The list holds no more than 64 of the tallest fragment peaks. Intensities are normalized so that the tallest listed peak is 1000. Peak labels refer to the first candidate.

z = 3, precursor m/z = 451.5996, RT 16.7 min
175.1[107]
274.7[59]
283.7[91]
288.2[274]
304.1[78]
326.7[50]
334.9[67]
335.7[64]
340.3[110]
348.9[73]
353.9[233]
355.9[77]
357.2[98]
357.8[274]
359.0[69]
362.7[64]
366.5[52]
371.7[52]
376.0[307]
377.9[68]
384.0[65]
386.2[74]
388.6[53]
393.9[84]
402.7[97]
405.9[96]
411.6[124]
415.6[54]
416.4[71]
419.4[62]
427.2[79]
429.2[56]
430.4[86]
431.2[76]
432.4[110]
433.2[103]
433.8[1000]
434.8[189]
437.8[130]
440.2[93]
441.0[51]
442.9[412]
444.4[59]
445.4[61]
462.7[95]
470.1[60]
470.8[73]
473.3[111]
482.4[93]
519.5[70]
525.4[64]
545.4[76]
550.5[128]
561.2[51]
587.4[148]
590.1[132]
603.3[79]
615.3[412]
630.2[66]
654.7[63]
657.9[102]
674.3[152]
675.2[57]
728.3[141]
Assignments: b(5) 2+ at 376.0; y(6) at 674.3; b(9) 2+ at 590.1; b(6) 2+ at 411.6; b(4) 2+ at 340.3; y(1) at 175.1; y(8) 2+ at 462.7; b(3) 2+ at 283.7; y(5) at 603.3; y(2) at 304.1; b(8) 2+ at 525.4; y(6) iso1 at 675.2; b(2) at 429.2
Call: AK[+229.1629]HLAAVEER 99%
Molecular formula: C56[13C]4H102N17[15N]O17
Calculated mass: 1351.7775 Da
Precursor mass error: -0.4 ppm
Intensity explained: 19%
Measured neutral mass: 1351.777 Da

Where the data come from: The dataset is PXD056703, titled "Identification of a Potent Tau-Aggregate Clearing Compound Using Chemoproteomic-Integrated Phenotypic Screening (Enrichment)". Sample species: Homo sapiens. Sample conditions: strain: SH-SY5Y; material: cell lysate; extract: streptavidin enrichment of probe-labelled proteins. Digestion protease: trypsin. MS2 spectra: CID, acquired on Orbitrap Fusion Lumos. Fragments were measured at unit resolution, so match them within 0.5 m/z.